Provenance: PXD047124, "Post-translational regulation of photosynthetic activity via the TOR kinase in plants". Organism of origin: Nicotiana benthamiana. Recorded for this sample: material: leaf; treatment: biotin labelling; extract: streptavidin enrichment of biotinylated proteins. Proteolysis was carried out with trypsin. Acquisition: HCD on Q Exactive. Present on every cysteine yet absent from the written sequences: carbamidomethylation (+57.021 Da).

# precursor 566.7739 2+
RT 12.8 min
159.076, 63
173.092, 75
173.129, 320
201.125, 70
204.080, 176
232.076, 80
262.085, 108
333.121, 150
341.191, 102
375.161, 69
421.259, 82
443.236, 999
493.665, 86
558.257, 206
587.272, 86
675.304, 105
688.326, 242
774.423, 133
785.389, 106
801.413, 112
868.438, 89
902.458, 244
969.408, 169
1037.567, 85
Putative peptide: TVM(ox)NIDPGNR
Certainty: 0.90
Also possible: none in contention
PTMs: oxidation on M3
Theoretical neutral mass: 1131.5343 Da
Error: -0.9 ppm
Intensity explained: 46%
Bond coverage: 4 of 9
Precursor neutral mass: 1131.533 Da
Order not shown by the fragments: T1-V2, N4-I5, P7-R10
Fragment annotation:
443.24	y4
173.13	a2
558.26	y5
262.09	int M(ox)N
785.39	y7
201.13	b2